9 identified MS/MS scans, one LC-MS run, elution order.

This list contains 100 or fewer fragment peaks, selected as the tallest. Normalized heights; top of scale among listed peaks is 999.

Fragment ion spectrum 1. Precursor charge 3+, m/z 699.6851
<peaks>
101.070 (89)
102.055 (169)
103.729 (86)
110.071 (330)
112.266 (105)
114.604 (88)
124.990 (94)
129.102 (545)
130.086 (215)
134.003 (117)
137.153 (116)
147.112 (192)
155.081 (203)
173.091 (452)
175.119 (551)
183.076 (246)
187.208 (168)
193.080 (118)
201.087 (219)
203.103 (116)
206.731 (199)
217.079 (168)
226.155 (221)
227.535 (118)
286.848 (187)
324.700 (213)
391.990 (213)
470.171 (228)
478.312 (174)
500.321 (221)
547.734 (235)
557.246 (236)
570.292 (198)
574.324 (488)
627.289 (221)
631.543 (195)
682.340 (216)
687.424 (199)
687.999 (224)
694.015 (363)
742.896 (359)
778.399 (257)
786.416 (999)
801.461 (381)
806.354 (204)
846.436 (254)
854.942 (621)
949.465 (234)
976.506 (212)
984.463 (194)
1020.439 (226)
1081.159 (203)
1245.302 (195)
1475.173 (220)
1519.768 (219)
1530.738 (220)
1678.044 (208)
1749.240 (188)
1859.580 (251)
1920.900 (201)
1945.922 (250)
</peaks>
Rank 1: EASTHSGNRGDALNLSSPKR
Confidence: very likely
Close rivals: none close
Observed mass: 2096.033 Da
Order taken from the database: E1-A2, S3-T4, G7-L13, S16-K19
Peak annotations:
y15++ 786.416
y16++ 854.942
y1 175.119
y5 574.324
a2 173.091
y7 801.461
precursor-NH3+++ 694.015
y14++ 742.896
Imm-H 110.071
y16-NH3++ 846.436
b2-H2O 183.076
b11-H2O++ 547.734
b2 201.087
y6 687.424
a1 102.055

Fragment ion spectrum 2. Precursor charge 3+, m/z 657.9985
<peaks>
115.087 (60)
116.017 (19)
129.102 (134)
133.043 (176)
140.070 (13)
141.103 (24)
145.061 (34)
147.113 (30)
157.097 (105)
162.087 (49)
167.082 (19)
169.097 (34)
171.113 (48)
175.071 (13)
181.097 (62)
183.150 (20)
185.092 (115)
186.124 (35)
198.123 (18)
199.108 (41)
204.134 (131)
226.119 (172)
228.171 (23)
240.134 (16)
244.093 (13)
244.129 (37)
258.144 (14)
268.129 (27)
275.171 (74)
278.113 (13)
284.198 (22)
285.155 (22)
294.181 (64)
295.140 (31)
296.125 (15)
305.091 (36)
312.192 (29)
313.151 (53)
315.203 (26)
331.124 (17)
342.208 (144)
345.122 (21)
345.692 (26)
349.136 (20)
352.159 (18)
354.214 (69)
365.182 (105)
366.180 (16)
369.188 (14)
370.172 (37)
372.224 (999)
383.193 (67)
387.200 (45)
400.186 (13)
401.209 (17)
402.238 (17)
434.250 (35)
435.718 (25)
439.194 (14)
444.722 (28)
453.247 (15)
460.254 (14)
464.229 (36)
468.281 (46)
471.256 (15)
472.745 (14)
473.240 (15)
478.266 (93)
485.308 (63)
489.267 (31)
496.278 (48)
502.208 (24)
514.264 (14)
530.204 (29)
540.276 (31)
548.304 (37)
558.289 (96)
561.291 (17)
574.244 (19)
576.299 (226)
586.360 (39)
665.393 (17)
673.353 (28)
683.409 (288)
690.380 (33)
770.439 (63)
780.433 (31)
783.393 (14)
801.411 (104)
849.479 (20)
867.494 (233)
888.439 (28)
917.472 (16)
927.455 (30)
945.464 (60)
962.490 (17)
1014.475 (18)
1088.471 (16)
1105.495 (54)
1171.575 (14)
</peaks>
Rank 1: KVSSSSPQSGC[Carbamidomethyl]PSPTIPAGK
Confidence: near certain
Close rivals: none close
Observed mass: 1970.974 Da
Order taken from the database: K1-V2
Peak annotations:
y4 372.224
y7 683.409
y9 867.494
b6 576.299
Imm-C(cam) 133.043
int. PQ 226.119
y7++ 342.208
y1-H2O 129.102
y2 204.134
int. SP 185.092
int. SP-CO 157.097
b8 801.411
b6-H2O 558.289
y3 275.171
y4-H2O 354.214
int. PSPT 383.193
int. PTI-H2O 294.181
y5 485.308
y8 770.439
int. PT-H2O 181.097
b10 945.464
b11 1105.495
int. SPQ 313.151
int. PT-CO 171.113
int. PSPTI 496.278
y5-NH3 468.281
int. PT 199.108
y6 586.360
int. PQSG 370.172
a6 548.304
b10-H2O++ 464.229
int. SGC[Carbamidomethyl] 305.091
y9++ 434.250
y2-H2O 186.124
int. SG 145.061
int. PA 169.097
b5 489.267
int. SPQ-H2O 295.140
y1 147.113
b10-H2O 927.455
int. PTI 312.192
int. PQSGC[Carbamidomethyl] 530.204
b7 673.353
b9++ 444.722
b9 888.439
b3 315.203
b9-H2O++ 435.718
int. PA-CO 141.103
b2 228.171
int. C[Carbamidomethyl]PS 345.122
y9-H2O 849.479
int. SSSS 349.136
int. SP-H2O 167.082
int. PQ-CO 198.123
b4 402.238
b8++ 401.209
y7-H2O 665.393
b11-NH3 1088.471
a10 917.472
b5-H2O 471.256
b10++ 473.240
y3-NH3 258.144
y10++ 514.264
b8-H2O 783.393
y12 1171.575
int. SSPQ 400.186
int. SS 175.071

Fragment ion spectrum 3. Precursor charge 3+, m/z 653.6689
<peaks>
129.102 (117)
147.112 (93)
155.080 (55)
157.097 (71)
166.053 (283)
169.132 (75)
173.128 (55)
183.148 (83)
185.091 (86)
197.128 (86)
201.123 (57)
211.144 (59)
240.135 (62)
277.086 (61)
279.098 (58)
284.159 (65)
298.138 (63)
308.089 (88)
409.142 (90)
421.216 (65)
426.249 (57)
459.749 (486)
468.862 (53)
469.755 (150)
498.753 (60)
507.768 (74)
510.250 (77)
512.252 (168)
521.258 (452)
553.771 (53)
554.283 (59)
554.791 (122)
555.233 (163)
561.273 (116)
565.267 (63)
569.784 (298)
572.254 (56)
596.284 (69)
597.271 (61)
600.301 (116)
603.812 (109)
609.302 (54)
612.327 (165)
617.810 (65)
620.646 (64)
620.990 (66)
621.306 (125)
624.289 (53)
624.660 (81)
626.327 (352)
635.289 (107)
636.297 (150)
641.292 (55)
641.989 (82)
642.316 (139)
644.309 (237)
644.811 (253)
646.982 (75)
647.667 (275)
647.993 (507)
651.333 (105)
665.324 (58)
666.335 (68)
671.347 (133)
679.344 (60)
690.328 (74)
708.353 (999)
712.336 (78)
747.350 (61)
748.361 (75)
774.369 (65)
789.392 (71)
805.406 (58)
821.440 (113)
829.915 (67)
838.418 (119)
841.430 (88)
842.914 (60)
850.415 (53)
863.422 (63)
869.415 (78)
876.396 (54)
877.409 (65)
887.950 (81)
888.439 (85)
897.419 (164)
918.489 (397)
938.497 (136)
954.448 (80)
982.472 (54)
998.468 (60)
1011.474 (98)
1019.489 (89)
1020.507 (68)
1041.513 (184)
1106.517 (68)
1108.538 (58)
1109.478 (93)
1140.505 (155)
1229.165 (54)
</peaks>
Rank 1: SPVKSHFGSNPIGSATASSK
Confidence: very likely
Close rivals: none close
Observed mass: 1957.985 Da
Order taken from the database: S5-N10, S14-S18
Peak annotations:
y8 708.353
precursor-NH3+++ 647.993
y10++ 459.749
b10++ 521.258
y10 918.489
b12++ 626.327
b11++ 569.784
precursor-H2O+++ 647.667
b10 1041.513
b10-H2O++ 512.252
y17++ 838.418
y1-H2O 129.102
b11-NH3++ 561.273
y9 821.440
y7 651.333
y1 147.112
b2 185.091
int. PV 197.128
int. PI-CO 183.148
y18++ 887.950
y19+++ 624.660
int. PV-CO 169.132
y11-H2O++ 507.768
a2 157.097
y17-NH3++ 829.915
b3 284.159
y16++ 774.369
b12-NH3++ 617.810
b18++ 863.422
int. PI 211.144

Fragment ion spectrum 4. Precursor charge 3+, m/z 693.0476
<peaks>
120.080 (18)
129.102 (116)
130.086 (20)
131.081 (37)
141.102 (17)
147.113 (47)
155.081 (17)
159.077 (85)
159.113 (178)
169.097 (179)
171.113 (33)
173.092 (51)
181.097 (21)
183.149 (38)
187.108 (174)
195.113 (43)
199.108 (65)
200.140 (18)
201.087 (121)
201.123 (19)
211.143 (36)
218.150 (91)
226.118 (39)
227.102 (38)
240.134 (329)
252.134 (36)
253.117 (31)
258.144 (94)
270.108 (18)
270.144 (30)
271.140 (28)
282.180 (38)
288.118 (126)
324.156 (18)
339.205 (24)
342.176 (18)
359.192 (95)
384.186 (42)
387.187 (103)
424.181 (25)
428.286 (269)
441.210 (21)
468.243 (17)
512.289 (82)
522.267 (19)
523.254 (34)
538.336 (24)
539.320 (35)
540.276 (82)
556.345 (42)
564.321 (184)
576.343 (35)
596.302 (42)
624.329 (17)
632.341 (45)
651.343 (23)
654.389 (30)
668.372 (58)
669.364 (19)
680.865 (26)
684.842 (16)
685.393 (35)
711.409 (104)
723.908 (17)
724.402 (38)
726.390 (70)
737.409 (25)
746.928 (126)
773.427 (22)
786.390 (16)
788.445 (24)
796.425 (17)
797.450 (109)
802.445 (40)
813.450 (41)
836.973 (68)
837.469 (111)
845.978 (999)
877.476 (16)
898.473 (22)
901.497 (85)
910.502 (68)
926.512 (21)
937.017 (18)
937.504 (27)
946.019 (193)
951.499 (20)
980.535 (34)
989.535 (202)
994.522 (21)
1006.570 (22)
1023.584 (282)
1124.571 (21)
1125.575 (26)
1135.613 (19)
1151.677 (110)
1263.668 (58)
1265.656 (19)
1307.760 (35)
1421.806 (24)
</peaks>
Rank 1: VSAEPTANGVKPLQEQPLAK
Confidence: near certain
Close rivals: none close
Observed mass: 2076.121 Da
Order taken from the database: G9-V10, P12-L13, P17-L18
Peak annotations:
y16++ 845.978
b3-H2O 240.134
y9 1023.584
y4 428.286
y19++ 989.535
y18++ 946.019
b2-H2O 169.097
a2 159.113
b2 187.108
int. SAE 288.118
y14++ 746.928
int. AE 201.087
y1-H2O 129.102
y16-NH3++ 837.469
y10 1151.677
y15++ 797.450
y13++ 711.409
b4 387.187
a4 359.192
b3 258.144
y2 218.150
int. SA 159.077
y17-H2O++ 901.497
int. PTANGV 540.276
y9++ 512.289
y17++ 910.502
y16-H2O++ 836.973
int. PT 199.108
int. TA 173.092
y1 147.113
int. PLQEQ 596.302
int. PTAN 384.186
y5 556.345
y7 813.450
int. QP 226.118
int. EP 227.102
int. PL-CO 183.149
int. PLA 282.180
int. SA-CO 131.081
int. PTA-H2O 252.134
int. PL 211.143
y5-NH3 539.320
y6 685.393
y12 1307.760
y10++ 576.343
y19-H2O++ 980.535
int. PT-CO 171.113
int. PTA 270.144
y12++ 654.389
int. NGV 271.140
y18-NH3++ 937.504
y13 1421.806
int. PLQ 339.205
y15-H2O++ 788.445
int. PTANG 441.210
int. PT-H2O 181.097
y1-NH3 130.086
y2-NH3 201.123
int. ANGV 342.176
y2-H2O 200.140
y18-H2O++ 937.017
int. SAE-H2O 270.108
int. PLQE 468.243
y7-NH3 796.425
int. TA-H2O 155.081
b13-NH3++ 624.329

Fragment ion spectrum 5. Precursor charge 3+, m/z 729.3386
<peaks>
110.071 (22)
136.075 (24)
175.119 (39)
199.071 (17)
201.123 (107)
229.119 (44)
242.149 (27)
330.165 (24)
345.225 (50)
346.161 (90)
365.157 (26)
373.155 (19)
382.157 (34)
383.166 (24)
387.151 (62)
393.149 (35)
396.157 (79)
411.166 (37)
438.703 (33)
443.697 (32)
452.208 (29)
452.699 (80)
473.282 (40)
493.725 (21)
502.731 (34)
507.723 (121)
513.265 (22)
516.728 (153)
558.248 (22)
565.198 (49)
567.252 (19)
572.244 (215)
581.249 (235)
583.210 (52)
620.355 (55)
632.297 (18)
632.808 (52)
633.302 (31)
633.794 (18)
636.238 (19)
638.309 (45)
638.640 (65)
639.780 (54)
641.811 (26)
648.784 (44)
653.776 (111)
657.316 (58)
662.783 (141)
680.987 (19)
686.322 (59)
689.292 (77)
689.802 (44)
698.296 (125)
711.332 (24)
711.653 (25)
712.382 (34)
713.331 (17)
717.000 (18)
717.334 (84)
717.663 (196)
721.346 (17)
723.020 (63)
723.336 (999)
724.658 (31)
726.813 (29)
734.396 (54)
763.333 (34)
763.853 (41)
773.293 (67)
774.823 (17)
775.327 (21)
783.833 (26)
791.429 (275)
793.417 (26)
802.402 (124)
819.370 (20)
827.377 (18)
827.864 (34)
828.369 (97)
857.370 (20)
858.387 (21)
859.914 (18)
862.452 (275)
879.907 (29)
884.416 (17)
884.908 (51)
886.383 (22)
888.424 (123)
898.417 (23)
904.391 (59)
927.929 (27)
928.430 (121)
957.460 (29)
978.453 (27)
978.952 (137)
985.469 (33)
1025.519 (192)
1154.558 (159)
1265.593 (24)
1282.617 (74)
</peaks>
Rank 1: ESGHGDAHLQEYAGNFQGIR
Confidence: near certain
Close rivals: none close
Observed mass: 2184.994 Da
Order taken from the database: A7-H8, G18-I19
Peak annotations:
precursor-H2O+++ 723.336
y8 862.452
b11++ 581.249
b11-H2O++ 572.244
y9 1025.519
y10 1154.558
b10++ 516.728
b12++ 662.783
b13++ 698.296
y14++ 802.402
y16++ 888.424
b10-H2O++ 507.723
b12-H2O++ 653.776
b9++ 452.699
b8++ 396.157
b13-H2O++ 689.292
y11 1282.617
b8-H2O 773.293
y17+++ iso1 638.640
b8-H2O++ 387.151
b9 904.391
y19+++ 686.322
y18+++ 657.316
y5 620.355
y6 734.396
b6 583.210
y11-H2O++ 632.808
y3 345.225
b6-H2O 565.198
y17+++ 638.309
y4 473.282
y1 175.119
b4 411.166
b4-H2O 393.149
y18++ 985.469
b9-H2O++ 443.697
y11-NH3++ 633.302
y16-NH3++ 879.907
b14++ 726.813
int. LQ 242.149
y11++ 641.811
b15++ 783.833
Imm-Y 136.075
y11-NH3 1265.593
a4 383.166
b9-H2O 886.383
y9++ 513.265
Imm-H 110.071
b15-NH3++ 775.327
b16++ 857.370
b7-H2O 636.238
y15++ 859.914
b15-H2O++ 774.823
b2-H2O 199.071

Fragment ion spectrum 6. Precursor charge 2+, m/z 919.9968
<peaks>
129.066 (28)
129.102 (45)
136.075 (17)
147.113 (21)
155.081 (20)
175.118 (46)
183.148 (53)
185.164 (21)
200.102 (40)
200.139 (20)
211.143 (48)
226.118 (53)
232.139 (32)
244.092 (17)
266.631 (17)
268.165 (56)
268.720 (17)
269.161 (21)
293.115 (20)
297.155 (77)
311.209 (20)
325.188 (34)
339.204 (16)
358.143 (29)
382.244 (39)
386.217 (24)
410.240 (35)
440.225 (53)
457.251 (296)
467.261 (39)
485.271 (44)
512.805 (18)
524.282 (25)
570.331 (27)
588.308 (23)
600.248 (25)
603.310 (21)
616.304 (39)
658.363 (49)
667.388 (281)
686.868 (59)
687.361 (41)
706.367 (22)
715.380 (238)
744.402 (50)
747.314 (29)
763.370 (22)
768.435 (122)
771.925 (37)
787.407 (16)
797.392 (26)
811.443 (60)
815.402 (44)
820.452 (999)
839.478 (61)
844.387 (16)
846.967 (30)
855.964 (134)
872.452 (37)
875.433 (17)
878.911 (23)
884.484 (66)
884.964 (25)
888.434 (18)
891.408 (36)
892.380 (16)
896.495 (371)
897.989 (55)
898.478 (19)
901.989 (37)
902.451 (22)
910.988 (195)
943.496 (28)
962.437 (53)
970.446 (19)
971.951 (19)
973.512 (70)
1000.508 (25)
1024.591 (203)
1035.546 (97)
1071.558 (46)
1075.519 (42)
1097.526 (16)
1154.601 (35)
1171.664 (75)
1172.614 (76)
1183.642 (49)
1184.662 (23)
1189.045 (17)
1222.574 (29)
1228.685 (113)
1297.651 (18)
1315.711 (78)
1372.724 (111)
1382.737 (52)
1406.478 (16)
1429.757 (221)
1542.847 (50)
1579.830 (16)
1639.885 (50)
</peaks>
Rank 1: AGAPLGGSGFKGATPLPQGR
Confidence: near certain
Close rivals: none close
Observed mass: 1837.979 Da
Order taken from the database: P17-Q18
Peak annotations:
y17++ 820.452
y9 896.495
y4 457.251
y6 667.388
y15++ 715.380
y15 1429.757
y10 1024.591
precursor-H2O++ 910.988
y18++ 855.964
y7 768.435
y12 1228.685
y14 1372.724
y13 1315.711
b4 297.155
b14 1172.614
y11 1171.664
y19++ 884.484
y8 839.478
y17-H2O++ 811.443
y14++ 686.868
int. PLG 268.165
int. PL-CO 183.148
int. PQ 226.118
y4-NH3 440.225
b16 1382.737
y17 1639.885
y16 1542.847
y13++ 658.363
int. PL 211.143
y1 175.118
b13 1071.558
b10 815.402
b3 200.102
b6 467.261
a5 382.244
y16++ 771.925
b5 410.240
b14-H2O 1154.601
int. PLGG 325.188
y2 232.139
y18-H2O++ 846.967
b2 129.066
b11 943.496
y5 570.331
b10-H2O 797.392
b7 524.282
b12 1000.508
y15-H2O++ 706.367
a4 269.161
y10++ 512.805
a10 787.407
int. LPQ 339.204

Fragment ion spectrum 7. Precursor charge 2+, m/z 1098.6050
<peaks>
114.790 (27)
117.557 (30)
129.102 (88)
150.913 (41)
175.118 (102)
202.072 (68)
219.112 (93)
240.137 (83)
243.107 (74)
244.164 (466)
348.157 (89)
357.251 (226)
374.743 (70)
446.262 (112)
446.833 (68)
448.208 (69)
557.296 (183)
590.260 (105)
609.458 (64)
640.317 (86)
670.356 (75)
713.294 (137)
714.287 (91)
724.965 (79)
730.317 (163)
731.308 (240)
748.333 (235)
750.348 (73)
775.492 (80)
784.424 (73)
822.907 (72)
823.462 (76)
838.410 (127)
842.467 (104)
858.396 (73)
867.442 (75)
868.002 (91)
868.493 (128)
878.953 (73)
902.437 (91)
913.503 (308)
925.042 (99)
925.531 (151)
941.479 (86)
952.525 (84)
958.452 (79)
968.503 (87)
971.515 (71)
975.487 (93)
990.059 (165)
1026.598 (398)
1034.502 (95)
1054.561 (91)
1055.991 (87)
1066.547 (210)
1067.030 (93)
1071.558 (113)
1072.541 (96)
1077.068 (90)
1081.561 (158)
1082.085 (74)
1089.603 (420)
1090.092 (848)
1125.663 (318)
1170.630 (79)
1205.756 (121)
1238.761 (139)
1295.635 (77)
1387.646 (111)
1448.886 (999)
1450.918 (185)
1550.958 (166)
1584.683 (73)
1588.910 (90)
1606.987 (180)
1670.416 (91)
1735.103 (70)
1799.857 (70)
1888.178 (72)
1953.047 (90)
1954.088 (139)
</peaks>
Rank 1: FAENQGTPLLVIANKQDLPK
Confidence: near certain
Close rivals: none close
Observed mass: 2195.195 Da
Order taken from the database: F1-A2, G6-T7, P8-L9, N14-D17, P19-K20
Peak annotations:
y13 1448.886
precursor-NH3++ 1090.092
y2 244.164
precursor-H2O++ 1089.603
y9 1026.598
y10 1125.663
y8 913.503
b7-NH3 731.308
b7 748.333
y3 357.251
b7-H2O 730.317
y11 1238.761
b10 1071.558
b5 590.260
y7 842.467
y17++ 925.042
b2 219.112
y16++ 868.002
b18 1953.047
b3 348.157
y1-H2O 129.102
b18-NH3++ 968.503
b9 958.452
b11 1170.630
int. NQ 243.107

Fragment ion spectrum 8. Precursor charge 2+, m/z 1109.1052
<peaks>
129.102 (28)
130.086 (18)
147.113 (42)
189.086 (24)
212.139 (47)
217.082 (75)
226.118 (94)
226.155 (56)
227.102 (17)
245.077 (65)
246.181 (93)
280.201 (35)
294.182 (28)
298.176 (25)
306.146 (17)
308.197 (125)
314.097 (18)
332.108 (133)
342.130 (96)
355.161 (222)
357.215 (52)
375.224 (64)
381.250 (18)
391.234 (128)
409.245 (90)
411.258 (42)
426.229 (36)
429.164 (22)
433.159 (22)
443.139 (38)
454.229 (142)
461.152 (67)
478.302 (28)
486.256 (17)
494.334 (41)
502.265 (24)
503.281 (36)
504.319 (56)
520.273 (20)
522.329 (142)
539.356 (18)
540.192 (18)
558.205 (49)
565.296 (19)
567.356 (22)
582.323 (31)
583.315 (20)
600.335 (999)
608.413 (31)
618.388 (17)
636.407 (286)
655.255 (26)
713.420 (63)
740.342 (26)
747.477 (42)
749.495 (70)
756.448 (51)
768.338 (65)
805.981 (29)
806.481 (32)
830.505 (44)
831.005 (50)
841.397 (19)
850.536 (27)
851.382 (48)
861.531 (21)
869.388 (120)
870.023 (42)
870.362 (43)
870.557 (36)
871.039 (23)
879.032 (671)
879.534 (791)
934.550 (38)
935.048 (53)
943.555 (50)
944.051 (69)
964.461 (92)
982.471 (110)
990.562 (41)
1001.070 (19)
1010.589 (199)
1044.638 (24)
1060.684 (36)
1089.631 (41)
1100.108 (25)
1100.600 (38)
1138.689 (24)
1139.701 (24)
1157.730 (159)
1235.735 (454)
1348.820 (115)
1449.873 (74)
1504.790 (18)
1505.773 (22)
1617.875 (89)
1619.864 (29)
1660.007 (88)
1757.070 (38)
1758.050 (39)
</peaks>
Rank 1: SEDEPPLTLPKPSLIPQEVK
Confidence: near certain
Close rivals: none close
Observed mass: 2216.196 Da
Order taken from the database: S1-E2, P12-L14
Peak annotations:
y5 600.335
y16++ iso1 879.534
y16++ 879.032
y11 1235.735
int. PKPSLI 636.407
int. PQE 355.161
y9 1010.589
int. PQEV 454.229
int. PPLTL 522.329
b3 332.108
int. PPL 308.197
b8 869.388
y12 1348.820
b9 982.471
int. DEP 342.130
int. PQ 226.118
y2 246.181
b9-H2O 964.461
int. PPLT 409.245
b15 1617.875
y15 1660.007
b2 217.082
y13 1449.873
y17++ iso1 944.051
b4 461.152
int. ED 245.077
b7 768.338
y3 375.224
y6 713.420
int. PK 226.155
y17-NH3++ 935.048
y3-H2O 357.215
y17++ 943.555
y15++ iso1 831.005
b5 558.205
b8-H2O 851.382
y15++ 830.505
int. PSLI 411.258
y16-H2O++ 870.023
y1 147.113
b4-H2O 443.139
y16 1757.070
precursor-NH3++ 1100.600
y17-H2O++ 934.550
y4 503.281
y5-H2O 582.323
y1-H2O 129.102
b6 655.255
a7 740.342
int. PSL 298.176
precursor-H2O++ 1100.108
y10 iso1 1139.701
a2 189.086
y10 1138.689
a4 433.159
y5-NH3 583.315
y18++ 1001.070
a8 841.397
b5-H2O 540.192
b3-H2O 314.097
b14 1504.790
y1-NH3 130.086
int. EP 227.102
y4-NH3 486.256

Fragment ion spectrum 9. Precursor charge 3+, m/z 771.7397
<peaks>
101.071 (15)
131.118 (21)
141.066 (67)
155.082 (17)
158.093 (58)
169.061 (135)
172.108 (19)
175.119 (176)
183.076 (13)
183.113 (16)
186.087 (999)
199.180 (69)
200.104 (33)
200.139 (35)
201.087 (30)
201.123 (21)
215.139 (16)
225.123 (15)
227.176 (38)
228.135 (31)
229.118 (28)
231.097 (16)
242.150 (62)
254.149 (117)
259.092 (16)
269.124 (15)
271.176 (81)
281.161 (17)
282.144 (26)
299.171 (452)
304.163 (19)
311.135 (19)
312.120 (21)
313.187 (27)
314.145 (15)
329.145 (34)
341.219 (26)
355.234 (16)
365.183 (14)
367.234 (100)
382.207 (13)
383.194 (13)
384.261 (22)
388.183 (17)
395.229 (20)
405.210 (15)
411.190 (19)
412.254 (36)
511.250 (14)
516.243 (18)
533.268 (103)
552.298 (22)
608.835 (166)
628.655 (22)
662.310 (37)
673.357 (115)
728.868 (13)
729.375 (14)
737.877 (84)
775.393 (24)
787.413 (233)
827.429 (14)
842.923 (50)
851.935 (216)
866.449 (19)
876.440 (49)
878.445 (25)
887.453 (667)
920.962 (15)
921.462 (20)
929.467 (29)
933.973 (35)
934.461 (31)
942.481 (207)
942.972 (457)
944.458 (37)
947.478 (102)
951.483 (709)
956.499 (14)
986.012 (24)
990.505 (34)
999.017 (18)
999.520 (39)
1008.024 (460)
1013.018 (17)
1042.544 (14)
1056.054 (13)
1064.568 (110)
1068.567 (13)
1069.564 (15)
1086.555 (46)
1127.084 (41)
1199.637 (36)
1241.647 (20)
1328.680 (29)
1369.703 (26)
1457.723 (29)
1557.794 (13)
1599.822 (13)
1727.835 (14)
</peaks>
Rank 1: ANLLQAEVEELRATLEQTER
Confidence: near certain
Close rivals: none close
Observed mass: 2312.197 Da
Order taken from the database: A1-N2
Peak annotations:
b2 186.087
y16++ 951.483
y15++ 887.453
y17++ 1008.024
y16-NH3++ 942.972
b3 299.171
y13++ 787.413
y14++ 851.935
y16-H2O++ 942.481
y1 175.119
y10++ 608.835
b2-NH3 169.061
y11++ 673.357
y18++ 1064.568
y4 533.268
y8 947.478
y12++ 737.877
a3 271.176
int. LL-CO 199.180
int. LQ 242.150
a2 158.093
y14-H2O++ 842.923
y7 876.440
y9-NH3 1086.555
y17-NH3++ 999.520
int. LL 227.176
y5 662.310
y10-NH3 1199.637
b4 412.254
int. NL-CO 200.139
int. QAE 329.145
int. QA 200.104
int. NL 228.135
int. AE 201.087
y12-NH3 1457.723
y11-NH3 1328.680
y8-H2O 929.467
int. EV 229.118
int. LQA 313.187
b3-NH3 282.144
int. NLL 341.219
y15-H2O++ 878.445
y6 775.393
y9++ 552.298
a4 384.261
int. EV-CO 201.123
b4-NH3 395.229
int. QA-CO 172.108
y2 304.163
int. QAE-H2O 311.135
y17-H2O++ 999.017
y4-NH3 516.243
b3-H2O 281.161
y3-NH3 388.183
int. TL 215.139
int. LLQ 355.234
int. EE 259.092
int. TE 231.097
Imm-Q 101.071
y3 405.210
y12-H2O++ iso1 729.375
y12-H2O++ 728.868
y18-NH3++ 1056.054
int. AE-H2O 183.076

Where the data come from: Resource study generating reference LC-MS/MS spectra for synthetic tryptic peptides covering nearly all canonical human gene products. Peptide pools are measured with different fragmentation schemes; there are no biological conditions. Fragmentation used: HCD. Sample: chemically synthesised peptides.